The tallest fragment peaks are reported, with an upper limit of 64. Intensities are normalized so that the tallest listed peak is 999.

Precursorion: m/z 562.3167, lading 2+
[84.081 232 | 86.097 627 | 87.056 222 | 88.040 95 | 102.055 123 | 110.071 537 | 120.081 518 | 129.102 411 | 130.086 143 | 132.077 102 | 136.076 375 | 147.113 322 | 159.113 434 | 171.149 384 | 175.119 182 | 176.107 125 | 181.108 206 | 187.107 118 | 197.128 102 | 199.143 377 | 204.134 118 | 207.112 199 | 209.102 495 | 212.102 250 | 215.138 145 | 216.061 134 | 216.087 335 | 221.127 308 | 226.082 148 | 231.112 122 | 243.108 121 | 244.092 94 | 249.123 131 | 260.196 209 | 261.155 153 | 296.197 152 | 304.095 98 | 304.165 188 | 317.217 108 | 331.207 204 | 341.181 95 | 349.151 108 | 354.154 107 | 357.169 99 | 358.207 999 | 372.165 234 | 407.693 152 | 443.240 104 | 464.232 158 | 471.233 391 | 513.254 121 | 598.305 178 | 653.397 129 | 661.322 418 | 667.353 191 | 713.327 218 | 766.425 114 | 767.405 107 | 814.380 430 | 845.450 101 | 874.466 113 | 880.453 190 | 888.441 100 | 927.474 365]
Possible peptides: {"HAYVPVVPNK": "confident, 99%"}
Chemical formula: C53H82N14O13
Error: +0.2 ppm
Intensity explained: 39%
Neutral mass: 1122.619 Da
Stretches of unproven order: H1-A2, P5-V6
Fragment annotation: y1 147.11 | y2 261.16 | y3 358.21 | y6 653.40 | b2 209.10 | b3 372.17 | b4 471.23 | b6 667.35 | b7 766.43 | y1-H2O 129.10 | y1-NH3 130.09 | y3-NH3 341.18 | b3-H2O 354.15 | a2 181.11 | a4 443.24 | internal-VPV 296.20 | imm. K-NH3 84.08 | imm. N 87.06 | imm. H 110.07 | imm. Y 136.08

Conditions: Protease used: trypsin. Recorded with HCD fragmentation (instrument: Q Exactive HF-X).